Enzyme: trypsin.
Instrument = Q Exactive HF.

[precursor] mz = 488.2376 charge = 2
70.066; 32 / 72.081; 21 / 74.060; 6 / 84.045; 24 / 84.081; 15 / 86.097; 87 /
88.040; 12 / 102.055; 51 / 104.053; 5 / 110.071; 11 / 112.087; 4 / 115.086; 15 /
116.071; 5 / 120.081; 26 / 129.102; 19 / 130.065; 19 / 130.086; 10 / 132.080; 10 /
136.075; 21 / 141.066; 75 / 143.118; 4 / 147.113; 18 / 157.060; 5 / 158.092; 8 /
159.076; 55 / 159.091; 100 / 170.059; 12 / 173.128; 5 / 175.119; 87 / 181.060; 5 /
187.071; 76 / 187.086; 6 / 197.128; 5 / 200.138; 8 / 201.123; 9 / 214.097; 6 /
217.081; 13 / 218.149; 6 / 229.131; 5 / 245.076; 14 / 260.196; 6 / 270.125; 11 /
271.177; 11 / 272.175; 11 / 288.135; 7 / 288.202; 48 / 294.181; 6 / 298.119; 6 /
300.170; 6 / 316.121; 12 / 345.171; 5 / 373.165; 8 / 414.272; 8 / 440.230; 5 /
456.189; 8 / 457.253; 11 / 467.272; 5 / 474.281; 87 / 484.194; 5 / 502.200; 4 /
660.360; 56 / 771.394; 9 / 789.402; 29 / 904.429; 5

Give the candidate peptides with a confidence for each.
ADEWWLR
Estimated confidence: confident

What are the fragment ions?
84.045 = immonium E-H2O; 86.097 = immonium L/I; 88.040 = immonium D; 102.055 = immonium E; 112.087 = immonium R-NH3; 158.092 = y1-NH3; 159.076 = a2; 159.091 = immonium W; 175.119 = y1; 187.071 = b2; 217.081 = int. DE-CO; 245.076 = int. DE; 271.177 = y2-NH3; 272.175 = int. WL-CO; 288.202 = y2; 300.170 = int. WL; 345.171 = int. WW-CO; 373.165 = int. WW; 457.253 = y3-NH3; 474.281 = y3; 660.360 = y4; 771.394 = y5-H2O; 789.402 = y5; 904.429 = y6

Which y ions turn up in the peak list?
y1, y2, y3, y4, y5 and y6.

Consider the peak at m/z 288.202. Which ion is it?
The peak at m/z 288.202 belongs to y2, i.e. the last 2 residues (LR), charge 1+.